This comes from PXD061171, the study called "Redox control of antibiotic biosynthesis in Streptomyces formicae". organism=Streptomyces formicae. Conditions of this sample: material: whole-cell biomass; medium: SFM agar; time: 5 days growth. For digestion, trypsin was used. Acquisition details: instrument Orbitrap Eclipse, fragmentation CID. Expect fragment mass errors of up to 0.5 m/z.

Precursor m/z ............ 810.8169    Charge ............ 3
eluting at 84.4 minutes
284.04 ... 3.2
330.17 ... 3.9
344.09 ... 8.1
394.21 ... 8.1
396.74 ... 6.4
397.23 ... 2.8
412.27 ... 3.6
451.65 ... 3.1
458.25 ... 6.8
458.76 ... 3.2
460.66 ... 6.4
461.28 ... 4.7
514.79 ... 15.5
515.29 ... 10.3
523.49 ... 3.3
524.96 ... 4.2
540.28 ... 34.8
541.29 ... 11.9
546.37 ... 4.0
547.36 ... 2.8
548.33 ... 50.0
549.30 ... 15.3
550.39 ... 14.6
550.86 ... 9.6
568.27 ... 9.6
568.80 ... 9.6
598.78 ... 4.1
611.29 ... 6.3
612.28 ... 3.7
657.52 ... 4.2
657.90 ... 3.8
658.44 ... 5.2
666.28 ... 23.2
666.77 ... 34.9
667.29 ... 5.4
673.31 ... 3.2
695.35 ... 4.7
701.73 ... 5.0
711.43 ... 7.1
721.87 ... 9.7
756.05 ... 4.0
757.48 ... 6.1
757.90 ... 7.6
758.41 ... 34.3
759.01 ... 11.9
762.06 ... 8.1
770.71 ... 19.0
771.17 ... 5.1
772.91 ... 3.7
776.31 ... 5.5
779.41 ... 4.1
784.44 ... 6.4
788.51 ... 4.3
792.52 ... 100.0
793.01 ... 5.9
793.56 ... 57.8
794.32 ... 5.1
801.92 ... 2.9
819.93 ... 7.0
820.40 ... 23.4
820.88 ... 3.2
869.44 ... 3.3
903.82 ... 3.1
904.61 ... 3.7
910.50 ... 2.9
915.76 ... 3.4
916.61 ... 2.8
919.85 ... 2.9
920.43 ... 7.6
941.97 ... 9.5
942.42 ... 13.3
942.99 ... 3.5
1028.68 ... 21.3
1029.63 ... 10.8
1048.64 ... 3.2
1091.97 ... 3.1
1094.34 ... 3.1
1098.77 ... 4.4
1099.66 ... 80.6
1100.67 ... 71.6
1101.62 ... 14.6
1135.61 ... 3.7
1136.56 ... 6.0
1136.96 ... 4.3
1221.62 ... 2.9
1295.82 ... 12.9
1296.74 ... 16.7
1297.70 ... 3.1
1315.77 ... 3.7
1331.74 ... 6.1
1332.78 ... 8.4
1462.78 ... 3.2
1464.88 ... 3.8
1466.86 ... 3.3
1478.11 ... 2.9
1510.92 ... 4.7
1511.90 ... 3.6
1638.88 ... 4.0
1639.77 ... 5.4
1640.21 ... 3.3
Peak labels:
548.33	y2 +PK(tmtpro)
792.52	y4 +PF
396.74	y4²⁺
1048.64	y6 +QQ
1135.61	y7 +S
568.27	y7²⁺
1331.74	y9 +PV
666.77	y9²⁺
758.41	y11²⁺ +LA
546.37	b2 +(tmtpro)-LQ
1028.68	b6
514.79	b6²⁺
1099.66	b7 +A
1295.82	b9 +PV
1510.92	b11 +SQ
756.05	b11²⁺
1638.88	b12 +Q
820.40	b12²⁺
942.42	b14²⁺ +PF
549.30	y2+i
1029.63	b6+i
1511.90	b11+i
Hits:
1. (tmtpro)-LQIQQLAPVSQQPFPK(tmtpro)	99%
Chemical formula: C100[13C]14H186N24[15N]4O29; Monoisotopic mass: 2429.4292 Da; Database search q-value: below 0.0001; Order not shown by the fragments: L1-Q2, I3-Q5, P8-V9, P13-F14, P15-K16